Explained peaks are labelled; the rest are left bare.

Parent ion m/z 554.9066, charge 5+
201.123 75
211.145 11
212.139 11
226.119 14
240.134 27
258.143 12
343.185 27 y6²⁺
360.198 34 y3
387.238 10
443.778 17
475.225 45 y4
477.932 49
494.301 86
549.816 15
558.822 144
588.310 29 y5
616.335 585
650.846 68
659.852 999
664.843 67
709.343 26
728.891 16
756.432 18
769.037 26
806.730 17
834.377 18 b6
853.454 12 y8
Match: FDKWQEPPPVKQVKPLPAPLDGQR
Est. probability: 0.90
Modifications: none | Formula: C129H200N34O34 | Calculated monoisotopic mass: 2769.4966 Da | Explained intensity: 7% | Bond coverage: 6 of 23 | Residues the ladder does not order: F1-E6, P7-L16, P17-A18, G22-R24

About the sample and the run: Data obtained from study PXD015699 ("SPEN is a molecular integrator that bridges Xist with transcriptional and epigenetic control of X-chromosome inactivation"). The biological material was derived from Mus musculus. Conditions of this sample: material: nuclear extract; extract: GFP-trap immunoprecipitate. Peptides were produced with trypsin as the protease. Measured on Q Exactive HF-X (HCD).